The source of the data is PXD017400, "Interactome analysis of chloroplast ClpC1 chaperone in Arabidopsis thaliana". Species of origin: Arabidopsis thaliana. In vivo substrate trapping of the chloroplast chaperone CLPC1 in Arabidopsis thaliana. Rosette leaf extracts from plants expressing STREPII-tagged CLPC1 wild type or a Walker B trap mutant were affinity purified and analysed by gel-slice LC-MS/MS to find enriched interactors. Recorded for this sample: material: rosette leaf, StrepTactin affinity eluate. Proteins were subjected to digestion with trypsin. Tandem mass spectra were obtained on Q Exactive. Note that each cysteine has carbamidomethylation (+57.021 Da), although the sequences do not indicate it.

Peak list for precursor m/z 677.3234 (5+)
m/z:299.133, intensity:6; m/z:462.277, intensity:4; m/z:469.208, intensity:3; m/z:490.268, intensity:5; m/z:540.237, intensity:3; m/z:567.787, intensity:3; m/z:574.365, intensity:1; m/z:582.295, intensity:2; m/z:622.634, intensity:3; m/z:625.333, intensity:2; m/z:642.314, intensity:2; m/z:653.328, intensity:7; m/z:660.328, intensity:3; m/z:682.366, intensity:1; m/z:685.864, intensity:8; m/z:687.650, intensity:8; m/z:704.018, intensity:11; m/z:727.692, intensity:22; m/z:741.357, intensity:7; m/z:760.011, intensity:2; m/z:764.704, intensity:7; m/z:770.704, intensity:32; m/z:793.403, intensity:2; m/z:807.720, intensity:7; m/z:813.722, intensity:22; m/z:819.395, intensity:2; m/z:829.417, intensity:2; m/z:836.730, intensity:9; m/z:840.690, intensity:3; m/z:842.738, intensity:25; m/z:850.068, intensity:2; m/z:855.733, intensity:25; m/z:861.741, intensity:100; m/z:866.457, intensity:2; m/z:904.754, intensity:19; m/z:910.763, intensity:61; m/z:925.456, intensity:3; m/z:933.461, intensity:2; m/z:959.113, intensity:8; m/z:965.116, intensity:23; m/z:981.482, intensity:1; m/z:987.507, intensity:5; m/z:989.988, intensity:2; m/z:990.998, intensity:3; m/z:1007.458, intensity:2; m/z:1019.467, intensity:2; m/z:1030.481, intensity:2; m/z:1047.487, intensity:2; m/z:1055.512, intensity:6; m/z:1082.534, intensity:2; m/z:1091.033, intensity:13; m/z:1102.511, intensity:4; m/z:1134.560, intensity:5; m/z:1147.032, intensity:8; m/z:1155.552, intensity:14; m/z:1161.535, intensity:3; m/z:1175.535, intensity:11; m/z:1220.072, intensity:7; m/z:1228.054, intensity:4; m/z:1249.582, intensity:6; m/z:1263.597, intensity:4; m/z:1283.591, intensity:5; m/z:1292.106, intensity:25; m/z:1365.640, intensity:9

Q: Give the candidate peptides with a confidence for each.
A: ALAAYYFGSEEAMIRLDMSEFMERHTVSK, probability 0.99

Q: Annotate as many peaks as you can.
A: AAYY internal = 469.208 | b5 = 490.268 | y9^2 = 567.787 | y15^3 = 622.634 | a6 = 625.333 | b6 = 653.328 | y16^3 = 660.328 | y17^3 = 704.018 | y18^3 = 727.692 | y12^2 = 741.357 | y19^3 = 770.704 | y20^3 = 813.722 | y21^3 = 842.738 | y22^3 = 861.741 | y23^3 = 910.763 | y15^2 = 933.461 | y24^3 = 965.116 | y16-17^2 = 981.482 | y8 = 987.507 | y16^2 = 989.988 | y25^3 = 1019.467 | y17^2 = 1055.512 | y18-17^2 = 1082.534 | y18^2 = 1091.033 | y9 = 1134.560 | y19-17^2 = 1147.032 | y19^2 = 1155.552 | y20^2 = 1220.072 | y10 = 1263.597 | y22-17^2 = 1283.591 | y22^2 = 1292.106 | y23^2 = 1365.640

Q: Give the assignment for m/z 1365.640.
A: Peak m/z 1365.640 -> y23^2: the last 23 residues (FGSEEAMIRLDMSEFMERHTVSK), charge 2+.

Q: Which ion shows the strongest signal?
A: m/z 861.741 is identified as y22^3, representing the last 22 residues (GSEEAMIRLDMSEFMERHTVSK), charge 3+.

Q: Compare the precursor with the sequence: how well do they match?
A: Since the calculated m/z is 677.3239, the error works out to -0.8 ppm.

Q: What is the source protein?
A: Chaperone protein ClpC1, chloroplastic (CLPC1, Q9FI56), residues 657 to 685; number of other genes with the same peptide: 4.